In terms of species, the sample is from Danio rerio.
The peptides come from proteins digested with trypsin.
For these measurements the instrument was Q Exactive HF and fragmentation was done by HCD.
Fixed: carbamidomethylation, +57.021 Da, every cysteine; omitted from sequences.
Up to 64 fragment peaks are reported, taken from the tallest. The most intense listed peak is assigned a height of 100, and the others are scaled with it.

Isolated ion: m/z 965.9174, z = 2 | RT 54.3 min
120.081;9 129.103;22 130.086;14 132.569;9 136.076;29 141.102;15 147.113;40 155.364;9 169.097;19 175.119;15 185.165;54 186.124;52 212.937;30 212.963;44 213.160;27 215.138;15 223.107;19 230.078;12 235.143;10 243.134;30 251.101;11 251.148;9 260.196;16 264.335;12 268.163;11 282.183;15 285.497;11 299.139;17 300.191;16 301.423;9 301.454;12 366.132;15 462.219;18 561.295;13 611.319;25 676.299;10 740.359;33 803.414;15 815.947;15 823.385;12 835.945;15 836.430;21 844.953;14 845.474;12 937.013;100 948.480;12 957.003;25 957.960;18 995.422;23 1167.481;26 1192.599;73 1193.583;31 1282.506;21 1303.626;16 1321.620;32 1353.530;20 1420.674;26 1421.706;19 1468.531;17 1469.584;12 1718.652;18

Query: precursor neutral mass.
Evaluating 2 × (m/z − 1.00728) gives 1929.820 Da.

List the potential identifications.
1) LVSYDADGDGDFDVEDAK	very high, 99%

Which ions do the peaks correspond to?
147.113 (y1), 462.219 (y4), 561.295 (y5), 823.385 (y7), 995.422 (y9), 1167.481 (y11), 1282.506 (y12), 1353.530 (y13), 1718.652 (y16), 213.160 (b2), 300.191 (b3), 1469.584 (b14), 129.103 (y1-H2O), 130.086 (y1-NH3), 282.183 (b3-H2O), 185.165 (a2), 230.078 (int. GDG), 366.132 (int. SYD), 120.081 (imm(F)), 136.076 (imm(Y))